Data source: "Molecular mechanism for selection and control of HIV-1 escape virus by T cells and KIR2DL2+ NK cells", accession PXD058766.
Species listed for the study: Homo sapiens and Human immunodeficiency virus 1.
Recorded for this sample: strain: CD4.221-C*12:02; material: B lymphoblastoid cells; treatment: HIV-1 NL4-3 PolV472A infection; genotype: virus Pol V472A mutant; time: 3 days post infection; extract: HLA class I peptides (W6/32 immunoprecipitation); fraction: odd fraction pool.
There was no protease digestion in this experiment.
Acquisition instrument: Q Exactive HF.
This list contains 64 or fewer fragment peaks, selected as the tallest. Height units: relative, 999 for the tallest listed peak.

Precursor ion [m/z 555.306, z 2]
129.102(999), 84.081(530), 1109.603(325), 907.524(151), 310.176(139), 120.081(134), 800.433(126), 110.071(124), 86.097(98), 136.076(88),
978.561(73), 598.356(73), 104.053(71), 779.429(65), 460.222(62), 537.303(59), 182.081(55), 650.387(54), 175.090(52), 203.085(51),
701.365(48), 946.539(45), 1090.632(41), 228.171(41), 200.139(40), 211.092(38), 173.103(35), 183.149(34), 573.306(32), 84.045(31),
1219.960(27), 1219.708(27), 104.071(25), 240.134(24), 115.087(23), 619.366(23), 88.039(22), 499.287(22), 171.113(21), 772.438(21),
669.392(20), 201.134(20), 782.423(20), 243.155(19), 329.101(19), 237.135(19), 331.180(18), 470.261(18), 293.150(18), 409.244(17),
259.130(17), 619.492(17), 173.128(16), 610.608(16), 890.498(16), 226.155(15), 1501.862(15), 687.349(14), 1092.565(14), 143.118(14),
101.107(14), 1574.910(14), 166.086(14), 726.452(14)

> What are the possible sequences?
MAKEIGAVKY
Conf.: very strong, 99%

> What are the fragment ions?
84.081 is immonium K-17, 1109.603 is precursor, 907.524 is y8, 310.176 is y2, 800.433 is b8, 86.097 is immonium L/I, 136.076 is immonium Y, 978.561 is y9, 104.053 is immonium M, 779.429 is y7, 460.222 is b4, 537.303 is y5, 182.081 is y1, 650.387 is y6, 175.090 is a2, 203.085 is b2, 701.365 is b7, 573.306 is b5, 84.045 is immonium E-18, 772.438 is a8, 782.423 is b8-18, 331.180 is b3, 293.150 is y2-17, 409.244 is y3, 890.498 is y8-17, 101.107 is immonium K

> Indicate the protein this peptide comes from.
Ras-related C3 botulinum toxin substrate 1 (RAC1, P63000, Homo sapiens), residues 145 to 154.